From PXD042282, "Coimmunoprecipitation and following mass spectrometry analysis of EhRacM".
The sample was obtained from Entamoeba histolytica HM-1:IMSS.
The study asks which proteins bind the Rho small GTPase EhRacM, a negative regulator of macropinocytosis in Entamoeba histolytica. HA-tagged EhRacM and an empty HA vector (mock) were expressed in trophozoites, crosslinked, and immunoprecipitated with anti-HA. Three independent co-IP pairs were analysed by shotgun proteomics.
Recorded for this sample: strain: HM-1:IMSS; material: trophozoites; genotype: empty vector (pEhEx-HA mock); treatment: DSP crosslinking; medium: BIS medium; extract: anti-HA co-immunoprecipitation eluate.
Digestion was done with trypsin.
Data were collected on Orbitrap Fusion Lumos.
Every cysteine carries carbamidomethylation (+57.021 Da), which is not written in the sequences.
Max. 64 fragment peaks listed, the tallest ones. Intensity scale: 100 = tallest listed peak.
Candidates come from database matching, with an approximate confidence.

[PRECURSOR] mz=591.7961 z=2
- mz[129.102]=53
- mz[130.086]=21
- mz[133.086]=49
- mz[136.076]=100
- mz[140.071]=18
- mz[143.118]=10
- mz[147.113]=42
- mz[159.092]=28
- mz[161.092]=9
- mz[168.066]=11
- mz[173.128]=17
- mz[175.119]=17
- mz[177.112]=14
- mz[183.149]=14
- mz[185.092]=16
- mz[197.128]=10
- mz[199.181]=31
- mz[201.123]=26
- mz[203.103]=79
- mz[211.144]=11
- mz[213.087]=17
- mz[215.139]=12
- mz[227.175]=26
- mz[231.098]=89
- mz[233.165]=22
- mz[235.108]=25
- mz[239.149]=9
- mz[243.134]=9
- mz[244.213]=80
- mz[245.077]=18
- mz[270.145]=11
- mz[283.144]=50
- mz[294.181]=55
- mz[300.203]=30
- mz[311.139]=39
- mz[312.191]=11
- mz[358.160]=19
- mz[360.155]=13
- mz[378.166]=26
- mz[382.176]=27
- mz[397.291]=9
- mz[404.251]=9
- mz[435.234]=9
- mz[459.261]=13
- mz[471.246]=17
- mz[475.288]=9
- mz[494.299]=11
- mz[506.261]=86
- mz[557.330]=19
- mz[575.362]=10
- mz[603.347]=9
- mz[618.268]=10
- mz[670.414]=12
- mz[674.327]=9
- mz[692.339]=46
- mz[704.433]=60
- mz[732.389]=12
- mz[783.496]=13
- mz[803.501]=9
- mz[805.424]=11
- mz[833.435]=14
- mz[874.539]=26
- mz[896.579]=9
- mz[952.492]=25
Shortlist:
1. TEFIWPDFK (confident, 99%)
PTMs: none | Chemical formula: C59H79N11O15 | Monoisotopic mass: 1181.5757 Da | Error: +1.6 ppm | Bonds covered: 6 of 8 | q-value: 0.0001 | Protein: C2 domain-containing protein (EHI_163640, C4M3U4) | Organism: Entamoeba histolytica
Annotation: y1-H2O (129.102), y1-NH3 (130.086), y1 (147.113), imm(W) (159.092), a2 (203.103), b2-H2O (213.087), b2 (231.098), y2 (294.181), b3-H2O (360.155), b3 (378.166), y4 (506.261), y5-H2O (674.327), y5 (692.339), y6 (805.424), y7 (952.492)
Likely co-fragmented peptide: SSILLLPEALK/2 at m/z 592.37, with y5 (557.330), y6 (670.414), y7 (783.496), y8 (896.579)